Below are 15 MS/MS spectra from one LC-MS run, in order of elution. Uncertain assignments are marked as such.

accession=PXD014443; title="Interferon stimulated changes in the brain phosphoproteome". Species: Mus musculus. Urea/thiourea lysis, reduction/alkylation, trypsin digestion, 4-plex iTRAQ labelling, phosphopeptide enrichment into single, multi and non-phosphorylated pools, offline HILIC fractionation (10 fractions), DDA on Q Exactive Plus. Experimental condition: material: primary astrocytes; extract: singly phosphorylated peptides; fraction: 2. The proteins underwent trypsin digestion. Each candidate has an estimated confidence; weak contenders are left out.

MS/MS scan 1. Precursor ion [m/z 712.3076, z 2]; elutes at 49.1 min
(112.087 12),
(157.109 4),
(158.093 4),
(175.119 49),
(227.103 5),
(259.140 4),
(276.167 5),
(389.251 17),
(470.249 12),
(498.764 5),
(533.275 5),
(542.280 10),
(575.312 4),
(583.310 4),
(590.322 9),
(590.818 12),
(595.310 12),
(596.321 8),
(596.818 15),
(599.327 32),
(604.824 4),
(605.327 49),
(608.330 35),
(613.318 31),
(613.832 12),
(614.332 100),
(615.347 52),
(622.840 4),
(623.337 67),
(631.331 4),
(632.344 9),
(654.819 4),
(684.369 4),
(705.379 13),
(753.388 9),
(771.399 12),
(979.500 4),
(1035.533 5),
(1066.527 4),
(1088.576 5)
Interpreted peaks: no ion series assigned
Matches: unknown

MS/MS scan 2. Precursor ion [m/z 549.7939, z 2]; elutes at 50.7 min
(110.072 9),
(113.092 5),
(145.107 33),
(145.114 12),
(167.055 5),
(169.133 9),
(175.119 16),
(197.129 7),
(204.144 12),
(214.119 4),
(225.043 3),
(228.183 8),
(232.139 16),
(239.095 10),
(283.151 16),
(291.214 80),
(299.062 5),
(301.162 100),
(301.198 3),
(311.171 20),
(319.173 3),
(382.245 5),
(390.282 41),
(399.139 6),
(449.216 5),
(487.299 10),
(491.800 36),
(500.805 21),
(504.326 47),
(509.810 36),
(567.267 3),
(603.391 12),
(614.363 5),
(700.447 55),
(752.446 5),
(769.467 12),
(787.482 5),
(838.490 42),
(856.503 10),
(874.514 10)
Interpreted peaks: a1 204.144 | b1 232.139 | y1 291.214 | b2-H3PO4 301.162 | b2 399.139 | precursor-H3PO4++ 500.805 | y4 603.391 | y5 700.447 | y6-H3PO4 769.467
Matches:
1. (itraq4)-SS(ph)PQLAK(itraq4)	45%

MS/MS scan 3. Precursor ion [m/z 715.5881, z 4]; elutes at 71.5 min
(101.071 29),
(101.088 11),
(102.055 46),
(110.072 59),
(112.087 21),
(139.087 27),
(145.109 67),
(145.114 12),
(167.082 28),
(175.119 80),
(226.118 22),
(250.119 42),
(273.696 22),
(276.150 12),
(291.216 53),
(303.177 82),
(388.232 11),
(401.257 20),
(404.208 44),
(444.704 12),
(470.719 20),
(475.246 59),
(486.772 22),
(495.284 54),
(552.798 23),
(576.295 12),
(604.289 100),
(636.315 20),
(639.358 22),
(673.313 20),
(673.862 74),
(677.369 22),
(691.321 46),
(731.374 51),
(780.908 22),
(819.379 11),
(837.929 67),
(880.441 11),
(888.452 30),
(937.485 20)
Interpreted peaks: no ion series assigned
Matches: unidentified

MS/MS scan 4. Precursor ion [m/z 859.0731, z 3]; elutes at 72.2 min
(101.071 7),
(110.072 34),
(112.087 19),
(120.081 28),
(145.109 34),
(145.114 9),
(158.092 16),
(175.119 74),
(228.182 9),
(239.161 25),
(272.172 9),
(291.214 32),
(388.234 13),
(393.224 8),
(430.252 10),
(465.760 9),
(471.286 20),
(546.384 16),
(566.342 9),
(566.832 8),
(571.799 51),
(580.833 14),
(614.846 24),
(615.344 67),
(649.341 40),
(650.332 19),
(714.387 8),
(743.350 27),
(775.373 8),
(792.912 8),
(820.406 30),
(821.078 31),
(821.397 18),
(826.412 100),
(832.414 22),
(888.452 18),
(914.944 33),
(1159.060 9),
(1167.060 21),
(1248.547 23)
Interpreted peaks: no ion series assigned
Matches: unknown

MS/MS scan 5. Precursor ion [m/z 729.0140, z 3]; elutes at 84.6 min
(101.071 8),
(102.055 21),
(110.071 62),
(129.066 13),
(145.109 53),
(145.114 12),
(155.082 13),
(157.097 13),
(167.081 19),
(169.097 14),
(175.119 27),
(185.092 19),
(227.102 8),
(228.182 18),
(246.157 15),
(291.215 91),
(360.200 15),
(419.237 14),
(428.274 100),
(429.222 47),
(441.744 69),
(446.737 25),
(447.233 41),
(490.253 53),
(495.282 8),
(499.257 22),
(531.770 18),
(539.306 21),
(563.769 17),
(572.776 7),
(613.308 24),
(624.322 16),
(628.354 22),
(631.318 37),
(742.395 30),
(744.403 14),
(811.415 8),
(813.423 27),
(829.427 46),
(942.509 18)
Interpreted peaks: no ion series assigned
Matches: none found

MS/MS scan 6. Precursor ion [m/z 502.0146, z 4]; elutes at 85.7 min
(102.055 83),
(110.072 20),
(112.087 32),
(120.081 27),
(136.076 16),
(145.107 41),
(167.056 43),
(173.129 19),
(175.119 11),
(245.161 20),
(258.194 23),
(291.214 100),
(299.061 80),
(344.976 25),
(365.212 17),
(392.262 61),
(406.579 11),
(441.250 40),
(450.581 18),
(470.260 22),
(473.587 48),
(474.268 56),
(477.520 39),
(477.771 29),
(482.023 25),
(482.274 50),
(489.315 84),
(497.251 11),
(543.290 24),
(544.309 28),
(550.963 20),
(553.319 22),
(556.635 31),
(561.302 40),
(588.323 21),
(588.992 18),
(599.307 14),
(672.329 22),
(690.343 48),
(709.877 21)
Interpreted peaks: no ion series assigned
Matches: unknown

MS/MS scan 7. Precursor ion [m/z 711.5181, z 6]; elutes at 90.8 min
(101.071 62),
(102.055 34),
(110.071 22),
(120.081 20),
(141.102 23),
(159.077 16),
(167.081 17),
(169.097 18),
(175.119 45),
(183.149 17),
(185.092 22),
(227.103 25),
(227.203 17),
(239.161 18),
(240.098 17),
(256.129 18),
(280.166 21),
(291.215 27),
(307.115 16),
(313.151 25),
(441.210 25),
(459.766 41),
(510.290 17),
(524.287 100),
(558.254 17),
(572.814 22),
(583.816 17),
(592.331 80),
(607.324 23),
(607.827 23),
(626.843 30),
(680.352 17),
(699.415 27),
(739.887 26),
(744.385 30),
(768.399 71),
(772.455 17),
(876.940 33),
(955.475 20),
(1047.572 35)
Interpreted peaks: no ion series assigned
Matches: none found

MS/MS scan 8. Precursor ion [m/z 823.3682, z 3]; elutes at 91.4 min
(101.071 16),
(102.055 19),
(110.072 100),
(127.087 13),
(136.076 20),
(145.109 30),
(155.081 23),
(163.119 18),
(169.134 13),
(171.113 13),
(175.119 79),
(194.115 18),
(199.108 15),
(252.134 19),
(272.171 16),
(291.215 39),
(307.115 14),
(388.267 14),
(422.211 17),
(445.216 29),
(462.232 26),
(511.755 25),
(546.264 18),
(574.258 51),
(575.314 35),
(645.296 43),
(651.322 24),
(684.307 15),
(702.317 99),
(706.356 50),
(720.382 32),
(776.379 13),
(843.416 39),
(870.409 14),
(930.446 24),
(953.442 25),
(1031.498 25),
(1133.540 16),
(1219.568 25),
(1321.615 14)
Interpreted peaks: no ion series assigned
Matches: not identified

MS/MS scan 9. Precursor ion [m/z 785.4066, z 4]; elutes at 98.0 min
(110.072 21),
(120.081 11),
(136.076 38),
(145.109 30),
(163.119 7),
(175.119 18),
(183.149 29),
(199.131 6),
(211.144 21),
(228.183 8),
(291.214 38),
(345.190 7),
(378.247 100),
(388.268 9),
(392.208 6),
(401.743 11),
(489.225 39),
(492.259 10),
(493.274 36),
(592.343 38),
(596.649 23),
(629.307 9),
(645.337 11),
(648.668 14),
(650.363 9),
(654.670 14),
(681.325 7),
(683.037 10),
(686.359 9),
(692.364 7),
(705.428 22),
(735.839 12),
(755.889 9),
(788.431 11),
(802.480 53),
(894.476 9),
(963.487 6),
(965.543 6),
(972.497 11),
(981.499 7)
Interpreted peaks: no ion series assigned
Matches: no peptide assigned

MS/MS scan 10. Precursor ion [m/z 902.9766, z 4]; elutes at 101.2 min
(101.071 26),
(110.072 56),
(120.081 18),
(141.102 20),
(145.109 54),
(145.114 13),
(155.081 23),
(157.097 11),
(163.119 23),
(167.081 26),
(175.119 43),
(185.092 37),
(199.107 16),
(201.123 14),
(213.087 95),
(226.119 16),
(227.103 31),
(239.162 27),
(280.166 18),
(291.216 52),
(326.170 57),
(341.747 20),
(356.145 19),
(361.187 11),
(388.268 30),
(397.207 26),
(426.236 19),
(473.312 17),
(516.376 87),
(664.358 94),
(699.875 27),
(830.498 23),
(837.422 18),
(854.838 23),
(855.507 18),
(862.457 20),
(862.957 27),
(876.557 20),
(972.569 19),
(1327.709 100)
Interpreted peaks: no ion series assigned
Matches: none found

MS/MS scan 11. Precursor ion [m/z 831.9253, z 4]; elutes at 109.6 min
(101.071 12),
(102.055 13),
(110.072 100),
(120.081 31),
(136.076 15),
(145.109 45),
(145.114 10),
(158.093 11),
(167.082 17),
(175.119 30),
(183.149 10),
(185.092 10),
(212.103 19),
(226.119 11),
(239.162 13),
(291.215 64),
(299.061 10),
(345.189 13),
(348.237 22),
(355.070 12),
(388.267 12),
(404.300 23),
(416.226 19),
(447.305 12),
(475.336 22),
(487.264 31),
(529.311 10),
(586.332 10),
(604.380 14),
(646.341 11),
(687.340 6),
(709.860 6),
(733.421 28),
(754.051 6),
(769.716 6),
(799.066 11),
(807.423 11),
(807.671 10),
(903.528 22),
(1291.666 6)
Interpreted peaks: no ion series assigned
Matches: unassigned

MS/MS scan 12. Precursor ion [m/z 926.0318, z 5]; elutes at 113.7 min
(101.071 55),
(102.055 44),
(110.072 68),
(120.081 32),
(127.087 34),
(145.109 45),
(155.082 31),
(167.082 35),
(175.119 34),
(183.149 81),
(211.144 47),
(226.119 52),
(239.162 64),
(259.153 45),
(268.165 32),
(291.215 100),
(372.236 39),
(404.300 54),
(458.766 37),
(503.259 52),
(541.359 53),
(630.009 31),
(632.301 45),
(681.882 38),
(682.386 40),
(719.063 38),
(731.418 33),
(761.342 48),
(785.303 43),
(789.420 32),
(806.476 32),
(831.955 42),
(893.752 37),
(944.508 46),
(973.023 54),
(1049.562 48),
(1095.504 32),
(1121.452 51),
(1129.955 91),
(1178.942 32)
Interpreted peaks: no ion series assigned
Matches: not identified

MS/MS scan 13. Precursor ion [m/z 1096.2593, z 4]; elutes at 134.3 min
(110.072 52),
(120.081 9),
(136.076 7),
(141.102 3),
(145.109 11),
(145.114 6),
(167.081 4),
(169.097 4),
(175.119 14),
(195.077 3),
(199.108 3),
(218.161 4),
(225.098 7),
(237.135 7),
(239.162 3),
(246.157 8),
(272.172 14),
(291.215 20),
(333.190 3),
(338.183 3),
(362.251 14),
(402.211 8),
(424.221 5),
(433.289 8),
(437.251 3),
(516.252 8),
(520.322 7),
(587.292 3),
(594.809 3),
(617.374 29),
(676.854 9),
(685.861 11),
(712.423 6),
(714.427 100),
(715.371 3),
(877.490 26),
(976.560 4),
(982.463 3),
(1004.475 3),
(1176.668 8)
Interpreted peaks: no ion series assigned
Matches: no peptide assigned

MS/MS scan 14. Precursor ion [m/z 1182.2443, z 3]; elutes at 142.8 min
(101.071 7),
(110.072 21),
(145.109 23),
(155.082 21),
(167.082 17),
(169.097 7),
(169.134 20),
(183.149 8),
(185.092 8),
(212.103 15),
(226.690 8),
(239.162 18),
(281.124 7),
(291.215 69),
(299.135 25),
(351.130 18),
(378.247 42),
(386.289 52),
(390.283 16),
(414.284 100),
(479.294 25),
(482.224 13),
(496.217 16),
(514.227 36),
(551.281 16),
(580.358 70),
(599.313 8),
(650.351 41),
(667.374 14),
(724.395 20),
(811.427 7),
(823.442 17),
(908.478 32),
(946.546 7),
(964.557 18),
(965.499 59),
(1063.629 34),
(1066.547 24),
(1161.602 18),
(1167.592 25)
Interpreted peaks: no ion series assigned
Matches: unknown

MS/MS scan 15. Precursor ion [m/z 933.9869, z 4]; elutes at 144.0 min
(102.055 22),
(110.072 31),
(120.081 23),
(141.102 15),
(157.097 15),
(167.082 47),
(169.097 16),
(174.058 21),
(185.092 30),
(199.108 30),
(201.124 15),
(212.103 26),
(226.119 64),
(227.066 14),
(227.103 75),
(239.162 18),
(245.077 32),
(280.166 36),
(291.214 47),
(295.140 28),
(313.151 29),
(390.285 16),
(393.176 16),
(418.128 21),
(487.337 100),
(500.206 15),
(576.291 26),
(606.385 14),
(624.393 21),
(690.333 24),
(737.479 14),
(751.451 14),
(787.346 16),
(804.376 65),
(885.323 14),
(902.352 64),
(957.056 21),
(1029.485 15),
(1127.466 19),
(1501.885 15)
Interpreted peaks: no ion series assigned
Matches: unassigned